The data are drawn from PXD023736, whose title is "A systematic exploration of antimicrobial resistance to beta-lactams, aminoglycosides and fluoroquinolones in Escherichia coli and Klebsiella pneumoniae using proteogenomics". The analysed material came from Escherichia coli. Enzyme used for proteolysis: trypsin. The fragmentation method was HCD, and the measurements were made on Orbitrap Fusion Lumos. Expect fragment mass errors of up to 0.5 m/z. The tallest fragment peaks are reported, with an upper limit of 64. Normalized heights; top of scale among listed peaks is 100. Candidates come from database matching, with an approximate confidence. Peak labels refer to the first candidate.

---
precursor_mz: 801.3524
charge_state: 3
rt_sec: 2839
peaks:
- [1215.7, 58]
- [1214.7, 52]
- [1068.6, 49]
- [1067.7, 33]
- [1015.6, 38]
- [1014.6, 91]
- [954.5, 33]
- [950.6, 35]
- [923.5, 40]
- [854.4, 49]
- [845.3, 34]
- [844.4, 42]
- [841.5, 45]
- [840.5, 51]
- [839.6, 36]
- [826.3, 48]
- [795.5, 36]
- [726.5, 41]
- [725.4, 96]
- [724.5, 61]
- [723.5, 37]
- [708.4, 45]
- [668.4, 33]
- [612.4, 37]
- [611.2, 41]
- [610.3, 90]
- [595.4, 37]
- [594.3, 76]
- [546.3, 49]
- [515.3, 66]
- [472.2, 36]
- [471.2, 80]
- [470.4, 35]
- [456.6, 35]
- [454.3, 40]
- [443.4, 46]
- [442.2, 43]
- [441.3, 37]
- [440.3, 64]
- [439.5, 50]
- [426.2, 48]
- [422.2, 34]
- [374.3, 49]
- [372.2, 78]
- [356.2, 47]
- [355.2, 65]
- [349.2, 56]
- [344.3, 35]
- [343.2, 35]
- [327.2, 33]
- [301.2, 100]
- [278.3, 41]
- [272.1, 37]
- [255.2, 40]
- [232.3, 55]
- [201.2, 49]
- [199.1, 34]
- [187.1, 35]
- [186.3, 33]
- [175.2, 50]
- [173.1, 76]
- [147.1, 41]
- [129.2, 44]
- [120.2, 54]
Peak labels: 147.1 y1 +K, 278.3 y2 +M, 349.2 y3 +A, 610.3 y6 +GGM(ox), 854.4 y8 +ML, 173.1 b2 +N(deam)G, 301.2 b3 +Q, 372.2 b4 +A, 471.2 b5 +V, 844.4 b9, 840.5 b17++, 723.5 y14++ or y7, 1014.6 b11 or y9, 795.5 precursor-H2O+++, 611.2 y6 isotope
Shortlist:
#1 N(deam)GQAVGTNTIGSSEAC(cam)MLGGM(ox)AMK - more likely than not, 80%
#2 N(deam)GQAVGTNTIGSSEAC(cam)M(ox)LGGMAMK - less likely, 10%
Precursor neutral mass: 2401.035 Da